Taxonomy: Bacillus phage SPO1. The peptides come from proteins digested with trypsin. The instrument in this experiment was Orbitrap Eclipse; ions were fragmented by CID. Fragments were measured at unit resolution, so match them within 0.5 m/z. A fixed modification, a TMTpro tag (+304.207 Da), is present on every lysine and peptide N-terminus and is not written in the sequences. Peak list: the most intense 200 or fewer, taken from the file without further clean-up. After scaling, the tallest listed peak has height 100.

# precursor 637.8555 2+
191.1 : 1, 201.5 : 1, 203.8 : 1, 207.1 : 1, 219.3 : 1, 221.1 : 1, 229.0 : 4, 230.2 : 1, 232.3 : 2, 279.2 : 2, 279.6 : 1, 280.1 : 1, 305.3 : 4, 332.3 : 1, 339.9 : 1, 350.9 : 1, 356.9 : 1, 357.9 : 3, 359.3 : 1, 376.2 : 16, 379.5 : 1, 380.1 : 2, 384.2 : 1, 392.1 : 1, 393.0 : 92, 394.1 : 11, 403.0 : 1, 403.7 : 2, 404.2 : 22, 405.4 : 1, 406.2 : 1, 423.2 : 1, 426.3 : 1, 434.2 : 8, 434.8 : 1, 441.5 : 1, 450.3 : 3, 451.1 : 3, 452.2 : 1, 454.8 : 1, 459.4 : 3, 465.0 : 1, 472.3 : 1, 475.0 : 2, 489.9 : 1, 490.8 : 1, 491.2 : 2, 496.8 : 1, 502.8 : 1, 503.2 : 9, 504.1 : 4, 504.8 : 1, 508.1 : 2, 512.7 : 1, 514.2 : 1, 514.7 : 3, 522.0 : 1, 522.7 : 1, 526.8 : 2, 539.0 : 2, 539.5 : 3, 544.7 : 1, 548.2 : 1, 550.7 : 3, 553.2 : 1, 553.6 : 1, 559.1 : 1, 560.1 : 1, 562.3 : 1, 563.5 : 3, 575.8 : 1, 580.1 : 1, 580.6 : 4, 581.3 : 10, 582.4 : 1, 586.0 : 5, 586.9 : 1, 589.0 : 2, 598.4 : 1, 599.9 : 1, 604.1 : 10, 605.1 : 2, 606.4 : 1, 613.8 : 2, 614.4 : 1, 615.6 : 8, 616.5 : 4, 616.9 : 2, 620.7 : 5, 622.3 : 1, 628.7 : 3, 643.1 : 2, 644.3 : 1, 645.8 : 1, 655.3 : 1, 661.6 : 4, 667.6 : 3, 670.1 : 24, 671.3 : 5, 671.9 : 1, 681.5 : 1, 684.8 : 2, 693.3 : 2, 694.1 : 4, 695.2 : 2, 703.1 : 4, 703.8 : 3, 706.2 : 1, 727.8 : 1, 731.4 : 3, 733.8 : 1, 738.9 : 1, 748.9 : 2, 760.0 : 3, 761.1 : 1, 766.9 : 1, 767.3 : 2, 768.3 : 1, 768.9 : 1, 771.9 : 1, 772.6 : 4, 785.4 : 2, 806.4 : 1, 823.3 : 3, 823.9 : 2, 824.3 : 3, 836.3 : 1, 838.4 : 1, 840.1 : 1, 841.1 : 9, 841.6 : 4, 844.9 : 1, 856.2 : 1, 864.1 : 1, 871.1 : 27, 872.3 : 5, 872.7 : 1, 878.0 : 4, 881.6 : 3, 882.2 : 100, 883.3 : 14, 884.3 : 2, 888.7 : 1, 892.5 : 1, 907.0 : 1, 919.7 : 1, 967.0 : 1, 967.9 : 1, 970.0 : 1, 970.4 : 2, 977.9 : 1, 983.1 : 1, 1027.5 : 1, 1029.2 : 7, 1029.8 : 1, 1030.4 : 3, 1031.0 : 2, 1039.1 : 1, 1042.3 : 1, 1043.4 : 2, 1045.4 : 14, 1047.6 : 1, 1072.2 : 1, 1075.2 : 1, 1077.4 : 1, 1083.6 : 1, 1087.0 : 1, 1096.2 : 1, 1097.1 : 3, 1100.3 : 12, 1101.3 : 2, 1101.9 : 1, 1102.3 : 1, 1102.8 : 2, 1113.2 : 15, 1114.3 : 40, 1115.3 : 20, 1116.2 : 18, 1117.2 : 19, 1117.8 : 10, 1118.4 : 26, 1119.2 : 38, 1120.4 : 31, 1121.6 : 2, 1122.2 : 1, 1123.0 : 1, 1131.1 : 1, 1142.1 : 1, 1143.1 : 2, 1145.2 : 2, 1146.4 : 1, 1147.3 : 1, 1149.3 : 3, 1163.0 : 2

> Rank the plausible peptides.
VVTYDFAR
Certainty: near certain, 99%
Close rivals: none in contention

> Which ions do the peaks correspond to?
a1 (376.2) | y3 (393.0) | y3 isotope (394.1) | b1 (404.2) | b1 isotope (405.4) | a2 (475.0) | b2 (503.2) | b2 isotope (504.1) | b3-H2O (586.0) | b3-H2O isotope (586.9) | b3 (604.1) | b3 isotope (605.1) | b4 (767.3) | b4 isotope (768.3) | y7 (871.1) | y7 isotope (872.3) | b5 (882.2) | b5 isotope (883.3) | b6 (1029.2) | b7 (1100.3) | b7 isotope (1101.3)

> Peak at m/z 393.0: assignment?
The peak at m/z 393.0 belongs to y3, i.e. the last 3 residues (FAR), charge 1+.

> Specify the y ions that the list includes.
y3 and y7.

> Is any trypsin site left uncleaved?
None.

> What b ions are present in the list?
b1, b2, b3, b4, b5, b6 and b7.